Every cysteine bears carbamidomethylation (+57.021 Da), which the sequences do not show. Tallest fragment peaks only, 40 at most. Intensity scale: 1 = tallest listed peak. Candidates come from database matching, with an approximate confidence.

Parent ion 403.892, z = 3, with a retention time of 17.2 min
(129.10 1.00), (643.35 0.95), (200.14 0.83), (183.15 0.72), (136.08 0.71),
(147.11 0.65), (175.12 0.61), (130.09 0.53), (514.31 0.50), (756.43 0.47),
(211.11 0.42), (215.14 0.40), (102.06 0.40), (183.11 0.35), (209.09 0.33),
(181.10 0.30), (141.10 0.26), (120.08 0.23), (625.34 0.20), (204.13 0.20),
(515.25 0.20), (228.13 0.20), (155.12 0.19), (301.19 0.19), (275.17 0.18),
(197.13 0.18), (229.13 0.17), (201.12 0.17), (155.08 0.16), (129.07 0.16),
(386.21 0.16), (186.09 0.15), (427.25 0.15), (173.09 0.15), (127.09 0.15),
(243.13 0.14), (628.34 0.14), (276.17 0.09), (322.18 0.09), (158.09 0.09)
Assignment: NLEPIEGRPGK (0.99)
Mods: none
Chemical formula: C52H88N16O17
Share of listed intensity explained: 58%
Cleavages seen: 8 of 10
From protein: pyruvate carboxylase (PYC2, B7GA98)
Protein positions: 1057-1067
Neutral mass: 1208.654 Da
Peak identities: 102.06 (immonium E), 127.09 (int PG-CO), 129.10 (y1-H2O), 130.09 (y1-NH3), 147.11 (y1), 155.08 (int PG), 200.14 (a2), 204.13 (y2), 211.11 (b2-NH3), 215.14 (int LE-CO), 228.13 (b2), 243.13 (int LE), 301.19 (y3), 322.18 (y6^2), 427.25 (y8^2), 514.31 (y5), 625.34 (y6-H2O), 643.35 (y6), 756.43 (y7)

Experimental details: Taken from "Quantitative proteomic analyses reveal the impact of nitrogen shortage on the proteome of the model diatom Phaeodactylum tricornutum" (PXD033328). Sample source (organism): Phaeodactylum tricornutum. The study provides a reference proteome of the model diatom Phaeodactylum tricornutum under nitrogen shortage. Cells were grown for 7 days in triplicate flasks in nitrogen-rich (10N10P) or nitrate-free (00N10P) artificial seawater medium, and proteomes were compared by label-free quantitative proteomics. Sample details: strain: Pt1 CCMP2561; material: cells; time: 7 days. The peptides result from digestion with trypsin. The peptide ions were fragmented by HCD; the mass spectrometer was Q Exactive HF.